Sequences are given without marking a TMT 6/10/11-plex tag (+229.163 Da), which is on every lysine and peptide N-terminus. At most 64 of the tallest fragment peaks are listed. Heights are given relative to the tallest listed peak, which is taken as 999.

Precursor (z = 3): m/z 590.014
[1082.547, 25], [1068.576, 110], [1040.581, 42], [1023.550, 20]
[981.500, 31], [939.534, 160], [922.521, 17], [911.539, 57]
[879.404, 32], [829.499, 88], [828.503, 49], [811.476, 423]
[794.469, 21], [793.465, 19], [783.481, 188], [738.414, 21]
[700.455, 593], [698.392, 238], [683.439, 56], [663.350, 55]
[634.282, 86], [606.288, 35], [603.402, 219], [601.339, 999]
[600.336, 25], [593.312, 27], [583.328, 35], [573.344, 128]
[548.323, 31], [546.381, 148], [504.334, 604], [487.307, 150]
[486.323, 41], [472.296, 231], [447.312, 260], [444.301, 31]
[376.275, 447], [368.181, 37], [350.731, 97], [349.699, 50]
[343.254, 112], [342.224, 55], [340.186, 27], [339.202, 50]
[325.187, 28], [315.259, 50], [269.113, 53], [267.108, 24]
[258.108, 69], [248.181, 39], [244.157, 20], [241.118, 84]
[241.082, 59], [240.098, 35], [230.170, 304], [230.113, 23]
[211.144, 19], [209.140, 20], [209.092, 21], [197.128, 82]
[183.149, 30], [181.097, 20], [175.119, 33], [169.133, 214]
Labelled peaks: 376.275 y(1) +K | 504.334 y(2) +Q | 603.402 y(3) +V | 700.455 y(4) +P | 350.731 y(4)++ | 829.499 y(5) +E | 343.254 b(1) +L | 472.296 b(2) +E | 601.339 b(3) +E | 698.392 b(4) +P | 811.476 b(5) +L | 939.534 b(6) +Q | 1068.576 b(7) +E | 486.323 y(2)-H2O | 487.307 y(2)-NH3 | 244.157 y(2)-NH3++ | 583.328 b(3)-H2O | 793.465 b(5)-H2O | 315.259 a(1) | 444.301 a(2) | 573.344 a(3) | 783.481 a(5) | 911.539 a(6) | 1040.581 a(7) | 169.133 PV-CO internal | 183.149 PL-CO internal | 197.128 PV internal | 211.144 PL internal | 230.113 QE-CO internal | 240.098 QE-H2O internal | 258.108 QE internal | 325.187 PVQ internal | 339.202 PLQ internal | 340.186 EPL internal | 230.170 intact tag
Candidate: LEEPLQEPVQK - secure
Modifications: only the fixed ones
Matched intensity: 81%
Backbone bonds with an ion: 10 of 10
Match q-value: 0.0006
Neutral mass: 1767.020 Da

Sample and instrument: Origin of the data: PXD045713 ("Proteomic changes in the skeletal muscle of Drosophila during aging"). The sample comes from Drosophila melanogaster. Recorded for this sample: run type: fraction series; strain: w1118; material: thorax (skeletal muscle), male; mixed conditions: age 1 week and 8 weeks; fraction: 7. The digest was prepared with trypsin. Recorded with HCD fragmentation (instrument: Orbitrap Fusion).